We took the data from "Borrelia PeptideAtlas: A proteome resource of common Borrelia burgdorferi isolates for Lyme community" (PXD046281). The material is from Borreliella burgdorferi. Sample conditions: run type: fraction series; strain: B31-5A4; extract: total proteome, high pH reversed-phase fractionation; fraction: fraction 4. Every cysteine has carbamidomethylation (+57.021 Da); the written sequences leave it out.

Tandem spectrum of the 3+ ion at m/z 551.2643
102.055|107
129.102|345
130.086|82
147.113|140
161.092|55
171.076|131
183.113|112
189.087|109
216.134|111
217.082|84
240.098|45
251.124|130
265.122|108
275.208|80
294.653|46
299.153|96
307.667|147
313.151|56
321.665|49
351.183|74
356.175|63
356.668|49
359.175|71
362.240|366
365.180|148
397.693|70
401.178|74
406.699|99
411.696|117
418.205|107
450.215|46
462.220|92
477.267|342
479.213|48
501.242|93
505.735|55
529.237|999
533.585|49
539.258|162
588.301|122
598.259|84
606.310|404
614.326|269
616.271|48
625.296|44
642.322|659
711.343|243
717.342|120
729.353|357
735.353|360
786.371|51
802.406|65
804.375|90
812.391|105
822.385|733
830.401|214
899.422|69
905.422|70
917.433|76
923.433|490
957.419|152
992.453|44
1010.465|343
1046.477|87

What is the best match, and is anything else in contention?
N[Deamidated]REQLSTSEEN[Deamidated]SKK
Posterior probability: 0.98

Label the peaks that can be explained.
147.113 y1, 275.208 y2, 362.240 y3, 477.267 y4, 606.310 y5, 735.353 y6, 822.385 y7, 411.696 y7++, 923.433 y8, 462.220 y8++, 1010.465 y9, 505.735 y9++, 401.178 b3, 529.237 b4, 265.122 b4++, 642.322 b5, 321.665 b5++, 729.353 b6, 365.180 b6++, 830.401 b7, 917.433 b8, 1046.477 b9, 129.102 y1-H2O, 130.086 y1-NH3, 588.301 y5-H2O, 294.653 y5-H2O++, 717.342 y6-H2O, 359.175 y6-H2O++, 804.375 y7-H2O, 905.422 y8-H2O, 992.453 y9-H2O, 625.296 b5-NH3, 313.151 b5-NH3++, 711.343 b6-H2O, 356.175 b6-H2O++, 356.668 b6-NH3++, 812.391 b7-H2O, 406.699 b7-H2O++, 899.422 b8-H2O, 450.215 b8-H2O++, 501.242 a4, 614.326 a5, 802.406 a7, 161.092 int ST-CO, 171.076 int ST-H2O, 189.087 int ST, 216.134 int SK, 217.082 int SE, 102.055 imm E

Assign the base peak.
m/z 529.237 = b4; the first 4 residues (NREQ), charge 1+.